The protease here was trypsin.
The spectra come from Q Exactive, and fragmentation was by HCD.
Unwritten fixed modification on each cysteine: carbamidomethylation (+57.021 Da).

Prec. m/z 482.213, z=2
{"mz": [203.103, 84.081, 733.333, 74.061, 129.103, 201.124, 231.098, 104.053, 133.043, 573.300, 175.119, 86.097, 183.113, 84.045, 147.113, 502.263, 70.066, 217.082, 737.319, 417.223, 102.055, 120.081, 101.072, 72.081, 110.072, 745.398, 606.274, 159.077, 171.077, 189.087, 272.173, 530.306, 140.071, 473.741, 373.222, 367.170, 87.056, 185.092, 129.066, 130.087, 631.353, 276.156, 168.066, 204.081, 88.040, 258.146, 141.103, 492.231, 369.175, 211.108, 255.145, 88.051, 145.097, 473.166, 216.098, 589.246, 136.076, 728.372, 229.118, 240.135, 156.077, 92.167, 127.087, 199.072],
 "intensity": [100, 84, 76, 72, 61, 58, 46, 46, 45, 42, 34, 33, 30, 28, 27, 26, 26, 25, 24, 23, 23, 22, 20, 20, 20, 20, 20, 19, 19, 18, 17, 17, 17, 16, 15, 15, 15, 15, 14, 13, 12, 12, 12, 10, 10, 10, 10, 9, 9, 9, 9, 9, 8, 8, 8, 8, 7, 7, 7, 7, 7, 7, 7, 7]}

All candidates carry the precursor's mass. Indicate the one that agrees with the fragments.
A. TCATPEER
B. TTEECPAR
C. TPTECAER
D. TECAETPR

Option D. Matching b and y ions: 1 for A, 2 for B, 1 for C and 8 for D.

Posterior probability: 99%
Fragment annotation: 175.119 y1, 272.173 y2, 373.222 y3, 502.263 y4, 573.300 y5, 733.333 y6, 367.170 y6(2+), 231.098 b2, 255.145 y2-NH3, 74.061 a1, 203.103 a2, 70.066 imm P, 84.045 imm E-H2O, 102.055 imm E, 133.043 imm C(cam)
Probable second peptide in the scan: TDNTLNQR [z=2] - 217.082 b2, 417.223 y3, 530.306 y4, 631.353 y5, 745.398 y6